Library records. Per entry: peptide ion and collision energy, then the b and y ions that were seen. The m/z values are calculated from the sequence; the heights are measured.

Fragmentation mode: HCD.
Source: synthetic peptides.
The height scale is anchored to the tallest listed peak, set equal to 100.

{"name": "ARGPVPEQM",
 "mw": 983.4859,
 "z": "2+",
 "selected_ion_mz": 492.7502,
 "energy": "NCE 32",
 "msms": [[150.058, 13, "y1"], [228.146, 3, "b2"], [278.117, 10, "y2"], [285.167, 1, "b3"], [289.674, 8, "b6++"], [354.195, 3, "b7++"], [382.220, 1, "b4"], [481.288, 100, "b5"], [504.212, 14, "y4"], [578.341, 2, "b6"], [707.383, 40, "b7"], [835.442, 12, "b8"]]}

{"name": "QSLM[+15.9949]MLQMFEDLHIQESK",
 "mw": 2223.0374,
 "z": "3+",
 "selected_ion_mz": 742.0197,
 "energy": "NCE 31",
 "msms": [[147.113, 39, "y1"], [216.098, 44, "b2"], [234.145, 100, "y2"], [329.182, 37, "b3"], [363.187, 29, "y3"], [371.198, 33, "y6++"], [427.740, 28, "y7++"], [476.217, 4, "b4"], [485.254, 8, "y8++"], [491.246, 79, "y4"], [549.775, 8, "y9++"], [604.330, 86, "y5"], [607.258, 7, "b5"], [623.309, 40, "y10++"], [688.829, 39, "y11++"], [720.342, 22, "b6"], [741.389, 79, "y6"], [752.859, 33, "y12++"], [809.401, 46, "y13++"], [848.400, 16, "b7"], [854.473, 38, "y7"], [874.921, 15, "y14++"], [948.439, 23, "y15++"], [969.500, 52, "y8"], [1098.543, 62, "y9"], [1245.611, 59, "y10"], [1376.651, 40, "y11"]]}

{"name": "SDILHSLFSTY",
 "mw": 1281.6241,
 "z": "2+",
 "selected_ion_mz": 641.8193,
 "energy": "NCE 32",
 "msms": [[182.081, 100, "y1"], [203.066, 9, "b2"], [283.129, 58, "y2"], [316.150, 17, "b3"], [370.161, 7, "y3"], [457.243, 6, "b8++"], [566.293, 33, "b5"], [653.325, 52, "b6"], [766.409, 50, "b7"], [913.478, 54, "b8"], [1000.510, 13, "b9"]]}

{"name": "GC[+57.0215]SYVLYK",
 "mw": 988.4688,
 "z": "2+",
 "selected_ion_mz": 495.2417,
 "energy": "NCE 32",
 "msms": [[147.113, 29, "y1"], [218.059, 36, "b2"], [305.091, 4, "b3"], [310.176, 69, "y2"], [423.260, 52, "y3"], [466.731, 6, "y7++"], [522.329, 36, "y4"], [685.392, 27, "y5"], [772.424, 100, "y6"]]}

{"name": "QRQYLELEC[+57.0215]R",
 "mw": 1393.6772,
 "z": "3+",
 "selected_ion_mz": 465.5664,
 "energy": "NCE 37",
 "msms": [[175.119, 32, "y1"], [207.116, 6, "b3++"], [285.167, 32, "b2"], [288.648, 5, "b4++"], [335.150, 95, "y2"], [413.226, 69, "b3"], [464.192, 58, "y3"], [576.289, 100, "b4"], [577.276, 98, "y4"], [689.373, 16, "b5"], [706.319, 85, "y5"], [818.416, 18, "b6"], [819.403, 19, "y6"]]}

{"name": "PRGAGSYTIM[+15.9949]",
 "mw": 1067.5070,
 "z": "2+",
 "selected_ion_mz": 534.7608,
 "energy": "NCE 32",
 "msms": [[166.053, 100, "y1"], [254.161, 3, "b2"], [279.137, 29, "y2"], [345.172, 2, "b7++"], [380.185, 2, "y3"], [382.220, 2, "b4"], [395.696, 7, "b8++"], [439.241, 2, "b5"], [526.273, 9, "b6"], [689.337, 19, "b7"], [790.384, 42, "b8"], [903.468, 27, "b9"]]}

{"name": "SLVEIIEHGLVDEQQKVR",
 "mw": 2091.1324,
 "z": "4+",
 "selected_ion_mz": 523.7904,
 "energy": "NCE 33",
 "msms": [[175.119, 12, "y1"], [201.123, 100, "b2"], [274.187, 9, "y2"], [300.192, 6, "b3"], [329.703, 3, "y5++"], [394.225, 14, "y6++"], [402.282, 14, "y3"], [429.234, 3, "b4"], [436.905, 13, "y11+++"], [451.738, 8, "y7++"], [479.920, 4, "y12+++"], [501.272, 9, "y8++"], [517.614, 19, "y13+++"], [530.341, 17, "y4"], [555.309, 22, "y14+++"], [557.814, 3, "y9++"], [586.325, 31, "y10++"], [598.323, 12, "y15+++"], [631.346, 14, "y16+++"], [654.855, 64, "y11++"], [658.399, 11, "y5"], [719.376, 37, "y12++"], [775.918, 43, "y13++"], [787.442, 14, "y6"], [832.460, 37, "y14++"], [896.981, 20, "y15++"], [902.469, 23, "y7"], [1001.537, 14, "y8"], [1114.621, 5, "y9"], [1171.643, 17, "y10"], [1308.702, 3, "y11"]]}